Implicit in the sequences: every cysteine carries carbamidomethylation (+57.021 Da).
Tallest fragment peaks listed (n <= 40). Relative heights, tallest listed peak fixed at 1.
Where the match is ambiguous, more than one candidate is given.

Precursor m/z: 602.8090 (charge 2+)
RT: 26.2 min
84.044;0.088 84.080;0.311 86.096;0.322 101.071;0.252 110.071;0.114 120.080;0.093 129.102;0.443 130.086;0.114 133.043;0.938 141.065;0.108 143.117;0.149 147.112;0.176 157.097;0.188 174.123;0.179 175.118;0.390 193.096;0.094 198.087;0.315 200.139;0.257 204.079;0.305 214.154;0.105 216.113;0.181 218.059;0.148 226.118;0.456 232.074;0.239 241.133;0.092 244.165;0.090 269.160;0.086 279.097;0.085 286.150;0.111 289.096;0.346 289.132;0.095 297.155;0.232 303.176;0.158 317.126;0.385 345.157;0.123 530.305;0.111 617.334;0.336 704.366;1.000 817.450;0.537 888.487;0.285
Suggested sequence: VGCALSSNIQR
Probability correct: 99%
Mods: only the fixed ones | Monoisotopic mass: 1203.6030 Da | Precursor error: +0.4 ppm | Explained intensity: 68% | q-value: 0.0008
Peak labels: {"y1 +R": 175.118, "y2 +Q": 303.176, "y4 +NI": 530.305, "y5 +S": 617.334, "y6 +S": 704.366, "y7 +L": 817.450, "y8 +A": 888.487, "b2 +VG": 157.097, "b3 +C": 317.126, "y2-NH3": 286.150, "a2": 129.102, "a3": 289.132, "CA-CO internal": 204.079, "GC internal": 218.059, "CA internal": 232.074, "GCA internal": 289.096, "CAL internal": 345.157, "immonium Q-NH3": 84.044, "immonium L/I": 86.096, "immonium Q": 101.071, "immonium C(cam)": 133.043}

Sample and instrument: Digest: trypsin. Ions fragmented via HCD.